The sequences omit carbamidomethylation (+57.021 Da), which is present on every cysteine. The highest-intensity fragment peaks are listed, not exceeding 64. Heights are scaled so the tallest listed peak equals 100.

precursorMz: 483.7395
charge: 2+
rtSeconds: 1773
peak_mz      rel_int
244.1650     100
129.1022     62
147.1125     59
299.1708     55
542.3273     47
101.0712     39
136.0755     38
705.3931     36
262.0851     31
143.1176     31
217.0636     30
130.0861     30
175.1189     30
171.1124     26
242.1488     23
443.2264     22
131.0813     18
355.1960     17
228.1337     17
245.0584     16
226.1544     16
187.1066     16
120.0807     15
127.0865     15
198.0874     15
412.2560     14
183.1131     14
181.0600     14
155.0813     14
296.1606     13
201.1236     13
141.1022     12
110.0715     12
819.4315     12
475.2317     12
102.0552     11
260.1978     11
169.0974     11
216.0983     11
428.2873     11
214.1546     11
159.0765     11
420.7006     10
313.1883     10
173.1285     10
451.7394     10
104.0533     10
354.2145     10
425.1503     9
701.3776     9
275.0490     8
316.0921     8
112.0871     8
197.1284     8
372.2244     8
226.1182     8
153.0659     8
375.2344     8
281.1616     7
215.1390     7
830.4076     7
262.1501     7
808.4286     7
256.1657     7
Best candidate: M(ox)NYGLQPK, 99%
Molecular formula: C42H67N11O13S; Calculated monoisotopic mass: 965.4641 Da; Intensity explained: 53%; Measured neutral mass: 965.464 Da; Residues whose order the peaks leave open: G4-L5
Peak identities: imm(Q) = 101.0712, imm(M) = 104.0533, y1-H2O = 129.1022, y1-NH3 = 130.0861, imm(Y) = 136.0755, y1 = 147.1125, b2-CH4SO = 198.0874, y2-H2O = 226.1544, y2 = 244.1650, b2-NH3 = 245.0584, b2 = 262.0851, internal-GLQ = 299.1708, y3-H2O = 354.2145, y3-NH3 = 355.1960, y3 = 372.2244, b3 = 425.1503, precursor-CH4SO 2+ = 451.7394, precursor-NH3 2+ = 475.2317, y5 = 542.3273, y6 = 705.3931, y7 = 819.4315

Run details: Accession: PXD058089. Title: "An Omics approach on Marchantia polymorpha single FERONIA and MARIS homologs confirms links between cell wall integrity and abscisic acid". Sample origin: Marchantia polymorpha. Sample details: run type: fraction series; material: thallus with rhizoids; pooled conditions: Tak-1, Tak-2, Mpfer-1, Mpmri-1; extract: strong cation exchange fractionation; fraction: SCX fraction 5. Digestion of the proteins employed trypsin. Instrument: Q Exactive Plus; fragmentation: HCD.